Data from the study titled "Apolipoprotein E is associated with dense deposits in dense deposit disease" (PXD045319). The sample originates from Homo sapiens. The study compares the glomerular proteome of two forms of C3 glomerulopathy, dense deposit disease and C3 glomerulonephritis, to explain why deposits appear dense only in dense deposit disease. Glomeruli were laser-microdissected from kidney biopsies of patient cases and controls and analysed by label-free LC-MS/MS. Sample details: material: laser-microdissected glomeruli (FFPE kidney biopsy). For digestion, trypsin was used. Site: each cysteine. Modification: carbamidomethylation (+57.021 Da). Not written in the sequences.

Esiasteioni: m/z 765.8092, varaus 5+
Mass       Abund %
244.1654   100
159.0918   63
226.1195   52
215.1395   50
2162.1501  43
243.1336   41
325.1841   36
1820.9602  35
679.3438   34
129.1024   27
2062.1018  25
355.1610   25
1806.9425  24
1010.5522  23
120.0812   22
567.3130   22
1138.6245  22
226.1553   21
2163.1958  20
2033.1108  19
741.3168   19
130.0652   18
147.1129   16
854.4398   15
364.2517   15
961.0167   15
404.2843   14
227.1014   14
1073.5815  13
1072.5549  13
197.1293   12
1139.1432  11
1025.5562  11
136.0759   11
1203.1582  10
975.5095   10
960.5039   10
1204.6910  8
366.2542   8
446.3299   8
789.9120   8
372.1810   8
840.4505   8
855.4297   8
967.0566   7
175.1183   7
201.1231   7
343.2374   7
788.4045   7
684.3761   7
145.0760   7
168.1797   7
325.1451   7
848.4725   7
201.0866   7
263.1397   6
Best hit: LEPQVPEQWAELELIVQ[+0.9840]RPGPVPAHSLCGHLVPK
Chance of being right: 75%
Other contenders: n/a
Observed mass: 3824.010 Da
Identified fragments:
129.1024,y1-H2O
147.1129,y1
159.0918,immonium W
215.1395,a2
226.1553,y2-H2O
243.1336,b2
244.1654,y2
325.1841,internal PQV
343.2374,y3
355.1610,internal EPQ
567.3130,b5
679.3438,internal PQVPEQ
741.3168,internal PEQWAE
1010.5522,y9
1025.5562,y19++
1073.5815,y20-NH3++
1203.1582,y22++
2163.1958,y20